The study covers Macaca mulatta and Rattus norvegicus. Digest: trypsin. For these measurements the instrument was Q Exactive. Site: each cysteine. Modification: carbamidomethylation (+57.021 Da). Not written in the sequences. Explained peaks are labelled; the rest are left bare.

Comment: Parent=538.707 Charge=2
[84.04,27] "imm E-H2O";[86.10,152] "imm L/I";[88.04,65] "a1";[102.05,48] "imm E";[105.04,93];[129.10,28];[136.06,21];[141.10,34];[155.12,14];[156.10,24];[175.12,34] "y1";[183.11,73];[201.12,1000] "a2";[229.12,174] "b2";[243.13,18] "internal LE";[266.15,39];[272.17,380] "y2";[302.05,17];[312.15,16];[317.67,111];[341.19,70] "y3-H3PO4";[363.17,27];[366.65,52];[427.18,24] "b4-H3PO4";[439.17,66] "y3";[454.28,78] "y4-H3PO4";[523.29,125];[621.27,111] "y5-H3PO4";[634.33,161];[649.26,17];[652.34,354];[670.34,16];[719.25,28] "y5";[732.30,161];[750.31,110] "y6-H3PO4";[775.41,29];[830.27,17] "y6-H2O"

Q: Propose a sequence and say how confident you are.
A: DLES[+79.9663]LS[+79.9663]PR (99%)

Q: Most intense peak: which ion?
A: The m/z 201.12 peak is a2, meaning the first 2 residues (DL), charge 1+, minus CO.

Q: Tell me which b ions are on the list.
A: b2.

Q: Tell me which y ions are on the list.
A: y1, y2, y3 and y5.

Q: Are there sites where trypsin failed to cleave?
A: No missed sites.